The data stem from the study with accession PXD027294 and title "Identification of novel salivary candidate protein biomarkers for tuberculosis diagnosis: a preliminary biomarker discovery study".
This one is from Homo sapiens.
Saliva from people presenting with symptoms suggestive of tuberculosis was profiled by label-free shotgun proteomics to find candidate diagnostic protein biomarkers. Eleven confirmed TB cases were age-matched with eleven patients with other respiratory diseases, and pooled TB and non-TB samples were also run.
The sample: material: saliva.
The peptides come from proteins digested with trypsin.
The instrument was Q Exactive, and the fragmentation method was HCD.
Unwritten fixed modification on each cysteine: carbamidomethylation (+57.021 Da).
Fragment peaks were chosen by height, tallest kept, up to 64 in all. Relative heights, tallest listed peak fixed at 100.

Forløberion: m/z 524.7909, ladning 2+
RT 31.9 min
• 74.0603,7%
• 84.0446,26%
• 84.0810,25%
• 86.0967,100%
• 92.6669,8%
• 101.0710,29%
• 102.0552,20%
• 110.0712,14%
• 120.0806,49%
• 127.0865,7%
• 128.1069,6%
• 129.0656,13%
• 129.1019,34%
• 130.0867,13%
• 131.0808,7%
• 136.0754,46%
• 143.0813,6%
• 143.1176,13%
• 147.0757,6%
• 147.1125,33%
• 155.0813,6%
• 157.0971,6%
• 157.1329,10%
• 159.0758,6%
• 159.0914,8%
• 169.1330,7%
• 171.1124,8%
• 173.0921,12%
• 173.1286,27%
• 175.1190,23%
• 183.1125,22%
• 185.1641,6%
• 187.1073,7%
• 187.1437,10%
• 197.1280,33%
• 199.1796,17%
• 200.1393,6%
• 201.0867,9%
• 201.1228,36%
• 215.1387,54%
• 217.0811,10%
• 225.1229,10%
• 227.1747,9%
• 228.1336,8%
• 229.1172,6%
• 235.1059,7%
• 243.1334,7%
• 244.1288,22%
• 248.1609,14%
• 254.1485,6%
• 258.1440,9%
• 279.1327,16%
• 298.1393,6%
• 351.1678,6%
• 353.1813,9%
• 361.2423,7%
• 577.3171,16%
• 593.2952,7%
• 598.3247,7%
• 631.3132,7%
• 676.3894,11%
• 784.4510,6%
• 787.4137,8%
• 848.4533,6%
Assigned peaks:
147.11,y1
351.17,y3
593.30,y5
848.45,y8
201.12,b2
129.10,y1-H2O
130.09,y1-NH3
187.11,y2-NH3
784.45,y8-CH4SO
183.11,b2-H2O
254.15,b3-H2O
173.13,a2
244.13,internal TAA
74.06,immonium T
84.04,immonium E-H2O
84.08,immonium K-NH3
86.10,immonium L/I
102.06,immonium E
ID: VTAALLEM[Oxidation]GK
Match confidence: 0.50
Not ruled out: another sequence or form (confidence 0.50)
Neutral mass: 1047.567 Da